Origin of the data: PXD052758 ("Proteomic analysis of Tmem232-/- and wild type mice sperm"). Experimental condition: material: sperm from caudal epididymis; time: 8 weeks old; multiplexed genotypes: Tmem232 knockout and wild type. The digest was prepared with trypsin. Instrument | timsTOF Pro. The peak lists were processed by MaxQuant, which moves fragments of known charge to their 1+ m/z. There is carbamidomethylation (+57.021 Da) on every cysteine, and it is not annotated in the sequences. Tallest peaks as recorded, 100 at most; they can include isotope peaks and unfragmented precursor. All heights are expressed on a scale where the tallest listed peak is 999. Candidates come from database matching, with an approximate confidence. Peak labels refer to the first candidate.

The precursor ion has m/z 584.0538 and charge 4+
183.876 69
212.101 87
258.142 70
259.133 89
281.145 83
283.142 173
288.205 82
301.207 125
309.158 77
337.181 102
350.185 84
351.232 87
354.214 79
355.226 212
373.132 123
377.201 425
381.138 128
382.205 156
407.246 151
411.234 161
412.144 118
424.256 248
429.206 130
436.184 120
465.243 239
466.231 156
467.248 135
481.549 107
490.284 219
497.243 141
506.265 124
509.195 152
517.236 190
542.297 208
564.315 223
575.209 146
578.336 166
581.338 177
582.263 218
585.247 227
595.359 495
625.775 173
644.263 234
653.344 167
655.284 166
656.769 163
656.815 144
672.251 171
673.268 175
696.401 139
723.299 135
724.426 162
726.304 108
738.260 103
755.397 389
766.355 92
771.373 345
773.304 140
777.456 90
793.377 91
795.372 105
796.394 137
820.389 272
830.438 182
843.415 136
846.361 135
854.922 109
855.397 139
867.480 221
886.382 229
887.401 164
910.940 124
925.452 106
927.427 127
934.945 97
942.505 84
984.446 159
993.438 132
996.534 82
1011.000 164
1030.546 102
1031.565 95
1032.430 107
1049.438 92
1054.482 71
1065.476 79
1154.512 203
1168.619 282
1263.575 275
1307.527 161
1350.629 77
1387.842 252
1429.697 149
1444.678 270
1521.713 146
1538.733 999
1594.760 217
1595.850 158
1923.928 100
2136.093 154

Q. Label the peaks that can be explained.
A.
- y3, 377.201
- y4, 490.284
- y5, 653.344
- y7, 867.480
- y8, 1030.546
- y12, 1538.733
- y13++, 820.389
- y16, 1923.928
- y17++, 1011.000
- b6, 595.359
- y2-H2O, 258.142
- y2-NH3, 259.133
- y12-NH3, 1521.713
- y15-NH3++, 925.452
- b6-NH3, 578.336
- b8-H2O, 777.456
- PGQ internal, 283.142
- AKPG internal, 354.214
- KPGQ internal, 411.234
- PNCH internal, 509.195
- PNCHY internal, 672.251

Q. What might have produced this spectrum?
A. {"LAKPGQVTPNCHYLTYITEK": "secure"}

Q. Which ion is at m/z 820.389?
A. m/z 820.389 is y13++: the last 13 residues (TPNCHYLTYITEK), charge 2+.

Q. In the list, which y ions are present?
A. y3, y4, y5, y7, y8, y12, y13, y16 and y17.